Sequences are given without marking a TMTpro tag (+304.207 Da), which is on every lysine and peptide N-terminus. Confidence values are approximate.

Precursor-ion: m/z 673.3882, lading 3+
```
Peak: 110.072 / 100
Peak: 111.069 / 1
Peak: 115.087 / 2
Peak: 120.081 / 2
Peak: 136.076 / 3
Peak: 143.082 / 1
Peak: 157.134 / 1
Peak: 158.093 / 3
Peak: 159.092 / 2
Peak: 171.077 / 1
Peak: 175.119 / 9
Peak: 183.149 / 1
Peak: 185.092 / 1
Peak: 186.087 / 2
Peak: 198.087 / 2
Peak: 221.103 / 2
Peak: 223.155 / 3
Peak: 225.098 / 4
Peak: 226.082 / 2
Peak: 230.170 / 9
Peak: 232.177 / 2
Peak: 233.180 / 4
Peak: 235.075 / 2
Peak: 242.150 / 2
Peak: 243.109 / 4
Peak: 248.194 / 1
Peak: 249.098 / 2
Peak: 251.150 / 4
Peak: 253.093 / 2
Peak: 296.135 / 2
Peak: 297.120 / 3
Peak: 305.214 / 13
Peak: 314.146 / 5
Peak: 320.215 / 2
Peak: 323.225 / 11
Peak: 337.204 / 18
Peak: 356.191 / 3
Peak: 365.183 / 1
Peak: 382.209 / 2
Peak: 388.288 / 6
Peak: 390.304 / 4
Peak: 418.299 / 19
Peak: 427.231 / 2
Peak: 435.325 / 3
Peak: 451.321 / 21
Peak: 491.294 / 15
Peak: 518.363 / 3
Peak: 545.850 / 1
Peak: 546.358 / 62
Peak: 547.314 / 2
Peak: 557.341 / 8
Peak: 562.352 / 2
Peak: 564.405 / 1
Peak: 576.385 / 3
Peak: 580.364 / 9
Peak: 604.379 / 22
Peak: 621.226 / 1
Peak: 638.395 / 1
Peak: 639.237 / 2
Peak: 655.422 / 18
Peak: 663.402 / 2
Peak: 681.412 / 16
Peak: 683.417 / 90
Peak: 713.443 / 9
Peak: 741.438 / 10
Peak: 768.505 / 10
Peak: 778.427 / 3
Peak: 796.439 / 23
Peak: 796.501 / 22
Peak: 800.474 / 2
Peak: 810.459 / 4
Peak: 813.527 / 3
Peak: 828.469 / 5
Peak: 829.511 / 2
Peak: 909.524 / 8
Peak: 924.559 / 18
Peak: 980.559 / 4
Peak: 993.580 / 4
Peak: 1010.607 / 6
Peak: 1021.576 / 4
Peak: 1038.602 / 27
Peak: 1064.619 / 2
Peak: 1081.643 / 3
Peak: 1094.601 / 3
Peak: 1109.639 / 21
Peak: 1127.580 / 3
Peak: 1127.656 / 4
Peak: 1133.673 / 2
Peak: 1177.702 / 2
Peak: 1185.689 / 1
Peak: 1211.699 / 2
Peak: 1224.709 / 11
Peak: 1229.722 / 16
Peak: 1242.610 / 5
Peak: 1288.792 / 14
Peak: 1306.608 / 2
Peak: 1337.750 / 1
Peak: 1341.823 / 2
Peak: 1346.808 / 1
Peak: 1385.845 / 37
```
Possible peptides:
1. IQHIQNAIDTEK (very strong, 99%)
Mods: only the fixed ones
Monoisotopic mass: 2017.1453 Da
Intensity explained: 64%
Bond coverage: 11 of 11
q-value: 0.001
Source protein: ATP synthase peripheral stalk subunit b, mitochondrial (ATP5PB, P24539)
Position in protein: 143-154
Cleavage: one end was not made by the enzyme
Order not shown by the fragments: none
Annotated peaks: 110.072 [imm H] | 683.417 [b_3+] | 546.358 [b_2+] | 1038.602 [b_6+] | 796.439 [y_4+] | 796.501 [b_4+] | 1109.639 [b_7+] | 451.321 [y_1+] | 418.299 [b_1+] | 924.559 [b_5+] | 655.422 [a_3+] | 681.412 [y_3+] | 305.214 [tag ion] | 768.505 [a_4+] | 580.364 [y_2+] | 909.524 [y_5+] | 1010.607 [a_6+] | 314.146 [internal QNA] | 390.304 [a_1+] | 980.559 [y_6+] | 1021.576 [b_6-NH3+] | 243.109 [internal QN] | 251.150 [internal HI] | 778.427 [y_4-H2O+] | 1094.601 [y_7+] | 158.093 [internal NA-CO] | 1081.643 [a_7+] | 223.155 [internal HI-CO] | 356.191 [internal IQN] | 518.363 [a_2+] | 242.150 [internal IQ] | 562.352 [y_2-H2O+] | 186.087 [internal NA] | 427.231 [internal IQNA] | 663.402 [y_3-H2O+] | 1337.750 [b_9+]

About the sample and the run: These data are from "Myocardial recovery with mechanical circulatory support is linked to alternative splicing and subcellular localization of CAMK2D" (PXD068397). The sample was prepared from Homo sapiens. Proteolytic enzyme: trypsin. The peptides were measured on Q Exactive HF-X. Fragment peaks have been charge-reduced to 1+ wherever their charge could be determined.